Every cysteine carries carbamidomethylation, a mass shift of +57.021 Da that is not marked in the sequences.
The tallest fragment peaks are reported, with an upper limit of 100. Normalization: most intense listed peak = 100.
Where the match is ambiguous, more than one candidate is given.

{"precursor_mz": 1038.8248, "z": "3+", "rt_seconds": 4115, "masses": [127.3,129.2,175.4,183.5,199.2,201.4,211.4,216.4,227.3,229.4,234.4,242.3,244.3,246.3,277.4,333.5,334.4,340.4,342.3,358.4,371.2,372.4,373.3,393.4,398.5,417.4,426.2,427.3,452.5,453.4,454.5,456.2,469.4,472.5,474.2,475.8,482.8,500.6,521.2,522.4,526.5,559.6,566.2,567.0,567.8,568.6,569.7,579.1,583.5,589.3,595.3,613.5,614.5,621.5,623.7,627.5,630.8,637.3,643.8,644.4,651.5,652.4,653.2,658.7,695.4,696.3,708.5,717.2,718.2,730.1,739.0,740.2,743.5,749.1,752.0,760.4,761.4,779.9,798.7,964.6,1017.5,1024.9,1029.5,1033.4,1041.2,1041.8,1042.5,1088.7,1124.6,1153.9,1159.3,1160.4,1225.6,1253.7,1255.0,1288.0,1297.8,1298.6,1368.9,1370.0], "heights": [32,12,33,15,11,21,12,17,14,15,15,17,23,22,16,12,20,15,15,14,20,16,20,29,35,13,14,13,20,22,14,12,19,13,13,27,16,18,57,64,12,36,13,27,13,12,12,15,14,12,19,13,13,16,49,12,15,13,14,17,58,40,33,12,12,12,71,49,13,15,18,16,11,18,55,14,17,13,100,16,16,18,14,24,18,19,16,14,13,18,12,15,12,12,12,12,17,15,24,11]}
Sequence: LM[+15.9949]HPQPEDPAK[+43.0058]ESVQDENLVFEEFAR
Estimated probability: 0.85
Other contenders: nothing close
Chemical formula: C135H204N36O47S
Calculated monoisotopic mass: 3113.4400 Da
Explained intensity: 27%
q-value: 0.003
Protein match: S-arrestin (Sag, P20443)
Organism: Mus musculus
Peak identities:
ion	m/z
y1	175.4
y2-NH3	229.4
y2	246.3
y3	393.4
b3	398.5
y4	522.4
b10(2+)	567.0
b5	623.7
y5	651.5
b12(2+)	717.2
y13(2+) or y6	798.7
b8	964.6
b20(2+)	1159.3
y10	1253.7
y11	1368.9
y11 13C	1370.0

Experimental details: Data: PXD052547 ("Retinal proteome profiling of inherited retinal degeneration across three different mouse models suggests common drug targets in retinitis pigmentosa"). Derived from Mus musculus. Experimental condition: material: retina; genotype: RhoP23H/WT heterozygous; health: retinitis pigmentosa model (autosomal dominant). Enzymatic digestion was performed using trypsin. Fragmentation was carried out by HCD, with Orbitrap Fusion Lumos as the instrument. Expect fragment mass errors of up to 0.5 m/z.